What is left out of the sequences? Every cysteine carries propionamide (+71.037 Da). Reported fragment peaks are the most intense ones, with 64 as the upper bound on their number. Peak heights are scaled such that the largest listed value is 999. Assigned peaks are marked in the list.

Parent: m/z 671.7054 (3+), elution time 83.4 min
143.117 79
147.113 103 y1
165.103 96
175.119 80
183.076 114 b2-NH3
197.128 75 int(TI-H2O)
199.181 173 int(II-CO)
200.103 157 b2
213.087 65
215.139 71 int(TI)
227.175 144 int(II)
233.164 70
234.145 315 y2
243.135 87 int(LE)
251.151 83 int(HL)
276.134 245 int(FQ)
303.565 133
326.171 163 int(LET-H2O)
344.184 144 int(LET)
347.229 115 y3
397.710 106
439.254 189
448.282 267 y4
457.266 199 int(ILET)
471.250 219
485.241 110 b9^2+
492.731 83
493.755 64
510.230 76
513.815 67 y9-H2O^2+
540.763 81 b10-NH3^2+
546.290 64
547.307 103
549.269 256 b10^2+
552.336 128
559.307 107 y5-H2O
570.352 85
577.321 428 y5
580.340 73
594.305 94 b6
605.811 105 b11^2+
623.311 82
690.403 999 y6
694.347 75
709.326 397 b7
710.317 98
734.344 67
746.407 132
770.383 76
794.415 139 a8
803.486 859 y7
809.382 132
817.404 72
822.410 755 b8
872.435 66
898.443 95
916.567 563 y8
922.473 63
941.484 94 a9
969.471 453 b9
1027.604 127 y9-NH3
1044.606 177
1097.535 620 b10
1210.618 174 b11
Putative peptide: AQGSHLDIFQIILETISK (99%)
Elemental formula: C91H149N23O28 | Monoisotopic mass: 2012.0942 Da | Precursor mass error: +0.1 ppm | Intensity explained: 76% | From protein: Endoplasmic reticulum aminopeptidase 2 (ERAP2, A6QPT7) | Protein positions: 917-934 | Stretches of unproven order: A1-Q2, G3-L6

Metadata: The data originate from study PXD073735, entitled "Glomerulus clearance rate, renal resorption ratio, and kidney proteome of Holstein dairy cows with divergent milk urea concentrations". Taxon: Bos taurus. The sample: strain: German Holstein; material: kidney cortex and medulla; medium: total mixed ration, 15% crude protein. Protease: trypsin. For these measurements the instrument was Q Exactive HF.